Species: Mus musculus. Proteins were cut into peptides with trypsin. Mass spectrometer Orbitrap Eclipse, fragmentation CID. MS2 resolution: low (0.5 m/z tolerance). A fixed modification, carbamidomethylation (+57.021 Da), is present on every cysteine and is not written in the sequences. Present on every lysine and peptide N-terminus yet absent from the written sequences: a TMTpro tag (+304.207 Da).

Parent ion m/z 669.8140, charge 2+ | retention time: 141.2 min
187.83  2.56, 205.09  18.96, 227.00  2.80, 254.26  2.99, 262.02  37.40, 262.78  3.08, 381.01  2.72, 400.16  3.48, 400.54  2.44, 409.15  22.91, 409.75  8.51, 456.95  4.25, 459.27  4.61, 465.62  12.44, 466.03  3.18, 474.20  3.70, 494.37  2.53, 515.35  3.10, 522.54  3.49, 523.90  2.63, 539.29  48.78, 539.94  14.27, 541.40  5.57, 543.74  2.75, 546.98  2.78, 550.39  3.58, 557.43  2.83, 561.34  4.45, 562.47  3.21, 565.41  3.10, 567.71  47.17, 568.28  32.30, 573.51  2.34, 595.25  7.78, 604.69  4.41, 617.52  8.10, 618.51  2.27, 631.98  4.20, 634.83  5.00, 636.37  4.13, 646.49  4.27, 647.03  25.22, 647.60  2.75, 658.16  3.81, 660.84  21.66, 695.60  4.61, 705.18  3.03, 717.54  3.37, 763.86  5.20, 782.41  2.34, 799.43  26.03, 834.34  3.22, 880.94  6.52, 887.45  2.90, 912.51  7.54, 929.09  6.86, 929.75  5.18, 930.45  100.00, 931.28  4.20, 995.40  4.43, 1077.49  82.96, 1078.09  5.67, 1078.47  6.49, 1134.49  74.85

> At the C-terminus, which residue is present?
Tryptophan, written W.

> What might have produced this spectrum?
AMEYMFGW
How sure: near certain
Alternatives: -

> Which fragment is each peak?
930.45 = b5, 1077.49 = b6, 1134.49 = b7, 262.02 = y2, 799.43 = b4, 409.15 = y3, 660.84 = p-H2O++, 205.09 = y1, 931.28 = b5 isotope, 636.37 = b3